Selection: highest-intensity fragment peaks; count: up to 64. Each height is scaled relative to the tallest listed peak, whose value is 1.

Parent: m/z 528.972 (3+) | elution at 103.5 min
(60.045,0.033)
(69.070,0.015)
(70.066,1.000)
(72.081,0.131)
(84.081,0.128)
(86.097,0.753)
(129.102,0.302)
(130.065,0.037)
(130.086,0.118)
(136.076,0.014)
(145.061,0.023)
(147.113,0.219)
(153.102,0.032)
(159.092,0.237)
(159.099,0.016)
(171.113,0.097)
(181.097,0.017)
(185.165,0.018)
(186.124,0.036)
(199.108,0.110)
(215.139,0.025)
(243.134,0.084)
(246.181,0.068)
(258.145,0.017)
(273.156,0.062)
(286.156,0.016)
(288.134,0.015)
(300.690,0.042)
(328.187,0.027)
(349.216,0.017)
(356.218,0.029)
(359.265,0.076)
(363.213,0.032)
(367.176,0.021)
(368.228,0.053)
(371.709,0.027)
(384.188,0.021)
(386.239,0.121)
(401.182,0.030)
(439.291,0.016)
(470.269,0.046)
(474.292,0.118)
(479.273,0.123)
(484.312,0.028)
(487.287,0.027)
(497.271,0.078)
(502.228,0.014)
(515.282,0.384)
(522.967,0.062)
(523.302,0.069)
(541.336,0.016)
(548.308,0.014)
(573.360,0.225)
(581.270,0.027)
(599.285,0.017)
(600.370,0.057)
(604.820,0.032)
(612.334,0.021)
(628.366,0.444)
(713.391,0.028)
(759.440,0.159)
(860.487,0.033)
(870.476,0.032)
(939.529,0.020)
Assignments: {"y1": 147.113, "y2": 246.181, "y3": 359.265, "y4": 474.292, "y5": 573.360, "y6": 759.440, "y7": 860.487, "y8 2+": 479.273, "b2": 145.061, "b3": 273.156, "b4": 386.239, "b5": 515.282, "b5 2+": 258.145, "b6": 628.366, "b7 2+": 363.213, "y1-H2O": 129.102, "y1-NH3": 130.086, "y6-NH3 2+": 371.709, "y8-H2O": 939.529, "y8-H2O 2+": 470.269, "b4-H2O": 368.228, "b5-H2O": 497.271, "b11-H2O 2+": 604.820, "a1": 60.045, "a5": 487.287, "a6": 600.370, "p-H2O 3+": 522.967, "PT-CO internal": 171.113, "PT-H2O internal": 181.097, "GK internal": 186.124, "PT internal": 199.108, "LE-CO internal": 215.139, "LE internal": 243.134, "WV internal": 286.156, "TW internal": 288.134, "VDI internal": 328.187, "LEI internal": 356.218, "WVD internal": 401.182, "KLEI internal": 484.312, "TWVD internal": 502.228, "PTWVD internal": 599.285, "Imm-P": 70.066, "Imm-V": 72.081, "Imm-K-NH3": 84.081, "Imm-L/I": 86.097, "Imm-W": 159.092, "p-H2O 3+ iso1": 523.302}
Call: SGKLEIPTWVDIVK
P(correct): 0.99
Alternative assignments: none found
Elemental formula: C74H121N17O21
Calculated monoisotopic mass: 1583.8923 Da
Explained intensity: 94%
Bond coverage: 12 of 13
Species: Cryptococcus neoformans
Residues the ladder does not order: S1-G2

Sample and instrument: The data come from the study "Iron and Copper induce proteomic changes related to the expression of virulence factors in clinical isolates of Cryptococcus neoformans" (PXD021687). This sample is of Cryptococcus neoformans VNI origin. Digestion: trypsin. MS/MS acquired on Q Exactive HF.